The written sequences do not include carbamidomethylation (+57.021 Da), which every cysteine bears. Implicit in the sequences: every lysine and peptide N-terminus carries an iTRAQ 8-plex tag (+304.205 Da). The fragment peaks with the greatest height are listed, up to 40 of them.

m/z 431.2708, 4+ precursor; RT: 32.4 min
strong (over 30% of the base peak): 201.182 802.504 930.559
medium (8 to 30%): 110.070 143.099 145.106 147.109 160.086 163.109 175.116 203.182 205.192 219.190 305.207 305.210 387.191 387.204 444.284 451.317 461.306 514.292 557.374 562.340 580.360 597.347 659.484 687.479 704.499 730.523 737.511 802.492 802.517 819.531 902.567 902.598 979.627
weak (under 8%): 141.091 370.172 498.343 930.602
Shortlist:
* RLLDQIVEK, probability 99%
Chemical formula: C63[13C]14H136N20[15N]2O21
Matched intensity: 43%
Backbone bonds with an ion: 6 of 8
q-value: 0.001
Protein match: Far upstream element-binding protein 1 (Fubp1, Q91WJ8)
Protein's organism: Mus musculus
Measured neutral mass: 1721.054 Da
Order taken from the database: I6-V7
Interpreted peaks:
b(4) 802.50
b(5) 930.56
y(2) 580.36
y(1) 451.32
b(1) 461.31
y(5)-H2O 902.57
y(2)-H2O 562.34
tag ion 305.21
b(2)-NH3 557.37
a(3) 659.48
b(3) 687.48

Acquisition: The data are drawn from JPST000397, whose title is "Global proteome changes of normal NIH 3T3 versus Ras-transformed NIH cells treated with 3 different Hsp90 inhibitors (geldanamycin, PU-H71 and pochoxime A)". Species of origin: Mus musculus. Sample details: material: cultured fibroblast cells; time: 24 h treatment; medium: DMEM with 10% fetal bovine serum; mixed in run: normal NIH-3T3 and Ras-transformed NIH-3T3 cells treated with vehicle (DMSO), geldanamycin, PU-H71 or pochoxime A. Digestion protease: trypsin. Measured on TripleTOF 5600.